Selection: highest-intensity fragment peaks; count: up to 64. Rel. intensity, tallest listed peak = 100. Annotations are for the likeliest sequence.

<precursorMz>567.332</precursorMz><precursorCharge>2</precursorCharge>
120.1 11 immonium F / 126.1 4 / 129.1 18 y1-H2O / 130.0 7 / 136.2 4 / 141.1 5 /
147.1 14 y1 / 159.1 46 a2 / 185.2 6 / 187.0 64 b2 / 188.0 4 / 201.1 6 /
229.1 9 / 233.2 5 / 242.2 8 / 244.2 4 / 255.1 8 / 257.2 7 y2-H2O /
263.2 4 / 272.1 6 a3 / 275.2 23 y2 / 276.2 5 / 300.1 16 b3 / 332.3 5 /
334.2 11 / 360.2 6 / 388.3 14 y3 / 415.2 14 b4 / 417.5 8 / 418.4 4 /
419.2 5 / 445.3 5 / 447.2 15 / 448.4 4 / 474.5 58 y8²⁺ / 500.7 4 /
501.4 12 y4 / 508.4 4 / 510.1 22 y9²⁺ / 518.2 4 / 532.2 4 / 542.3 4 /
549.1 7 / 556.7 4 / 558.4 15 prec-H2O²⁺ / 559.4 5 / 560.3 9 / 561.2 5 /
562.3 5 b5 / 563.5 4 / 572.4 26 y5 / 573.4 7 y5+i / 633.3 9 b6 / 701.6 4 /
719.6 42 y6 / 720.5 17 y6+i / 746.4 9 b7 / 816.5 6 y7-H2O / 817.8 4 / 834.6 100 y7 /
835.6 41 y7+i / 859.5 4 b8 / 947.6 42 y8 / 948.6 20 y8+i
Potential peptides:
1. DAIDFALLKK, doubtful
2. DALDFALLKK, doubtful
3. DAIDFALIKK, doubtful
4. DALDFALIKK, doubtful
Neutral mass: 1132.649 Da

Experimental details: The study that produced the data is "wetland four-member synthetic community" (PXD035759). Proteolytic enzyme: trypsin. Tandem mass spectra were obtained on LTQ Orbitrap Elite by means of HCD fragmentation. Fragments were measured at unit resolution, so match them within 0.5 m/z.